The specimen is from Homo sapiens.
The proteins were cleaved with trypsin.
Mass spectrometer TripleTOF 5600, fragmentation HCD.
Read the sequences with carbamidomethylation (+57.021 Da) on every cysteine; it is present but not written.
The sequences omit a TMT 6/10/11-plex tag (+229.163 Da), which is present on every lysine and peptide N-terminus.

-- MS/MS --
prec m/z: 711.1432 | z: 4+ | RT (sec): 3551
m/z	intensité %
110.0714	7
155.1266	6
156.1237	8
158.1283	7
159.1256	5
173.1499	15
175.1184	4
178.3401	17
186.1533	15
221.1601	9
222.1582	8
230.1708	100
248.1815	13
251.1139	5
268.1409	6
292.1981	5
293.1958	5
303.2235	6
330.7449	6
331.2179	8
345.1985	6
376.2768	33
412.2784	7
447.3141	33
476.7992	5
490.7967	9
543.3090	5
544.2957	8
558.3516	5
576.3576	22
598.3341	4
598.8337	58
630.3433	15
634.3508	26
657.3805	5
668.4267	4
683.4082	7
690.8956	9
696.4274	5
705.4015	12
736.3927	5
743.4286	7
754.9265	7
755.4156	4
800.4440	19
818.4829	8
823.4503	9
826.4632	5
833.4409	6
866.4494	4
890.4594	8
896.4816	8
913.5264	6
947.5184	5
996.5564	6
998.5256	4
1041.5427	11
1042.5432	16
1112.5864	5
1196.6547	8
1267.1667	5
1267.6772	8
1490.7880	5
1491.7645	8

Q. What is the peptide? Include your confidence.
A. TKYETDAIQRTEELEEAK [very strong, 99%]

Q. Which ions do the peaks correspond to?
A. 230.1708 = whole tag | 303.2235 = a1 | 331.2179 = b1 | 376.2768 = y1 | 447.3141 = y2 | 490.7967 = b4^2 | 558.3516 = y3-H2O | 576.3576 = y3 | 598.8337 = b6^2 | 634.3508 = b7^2 | 690.8956 = b8^2 | 705.4015 = y4 | 754.9265 = b9^2 | 818.4829 = y5 | 823.4503 = y12^2 | 947.5184 = y6 | 1196.6547 = b6
Probably co-isolated: GAGTGGLGLTVEGPCEAK, 3+, precursor 711.39. Ions: 630.3433 = b6 | 736.3927 = y4 | 743.4286 = b7 | 800.4440 = b8 | 833.4409 = y5 | 890.4594 = y6